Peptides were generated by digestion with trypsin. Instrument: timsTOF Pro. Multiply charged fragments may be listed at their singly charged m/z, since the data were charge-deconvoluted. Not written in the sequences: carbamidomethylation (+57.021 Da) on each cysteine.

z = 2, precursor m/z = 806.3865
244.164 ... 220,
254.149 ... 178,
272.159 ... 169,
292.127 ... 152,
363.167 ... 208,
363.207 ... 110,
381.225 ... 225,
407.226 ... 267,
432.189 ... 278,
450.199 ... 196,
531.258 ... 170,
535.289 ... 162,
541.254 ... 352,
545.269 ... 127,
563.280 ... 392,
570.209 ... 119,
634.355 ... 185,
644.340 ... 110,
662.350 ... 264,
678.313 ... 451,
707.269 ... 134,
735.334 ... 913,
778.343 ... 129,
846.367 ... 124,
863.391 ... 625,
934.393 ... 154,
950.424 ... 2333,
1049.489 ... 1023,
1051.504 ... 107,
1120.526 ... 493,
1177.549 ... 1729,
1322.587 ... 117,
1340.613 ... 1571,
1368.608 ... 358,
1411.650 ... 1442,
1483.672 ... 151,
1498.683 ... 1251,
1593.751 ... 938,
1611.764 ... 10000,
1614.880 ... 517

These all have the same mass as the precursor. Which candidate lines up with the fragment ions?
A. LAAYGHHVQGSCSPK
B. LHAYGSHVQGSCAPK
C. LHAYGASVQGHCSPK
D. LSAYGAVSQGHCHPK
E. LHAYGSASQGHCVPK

Select D (LSAYGAVSQGHCHPK). A count of matched b and y ions gives 3 for A, 3 for B, 3 for C, 17 for D and 3 for E.

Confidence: confident
Assigned peaks: parent = 1611.76, y8 = 950.42, y11 = 1177.55, y12 = 1340.61, y13 = 1411.65, y14 = 1498.68, y9 = 1049.49, y6 = 735.33, y7 = 863.39, y10 = 1120.53, y5 = 678.31, b6 = 563.28, b13 = 1368.61, y4 = 541.25, b7 = 662.35, y3 = 381.23, y2 = 244.16, AYGA internal = 363.17, a7 = 634.36, b3-H2O = 254.15, b3 = 272.16, a6 = 535.29, AYG internal = 292.13, b6-H2O = 545.27, y7-NH3 = 846.37, b7-H2O = 644.34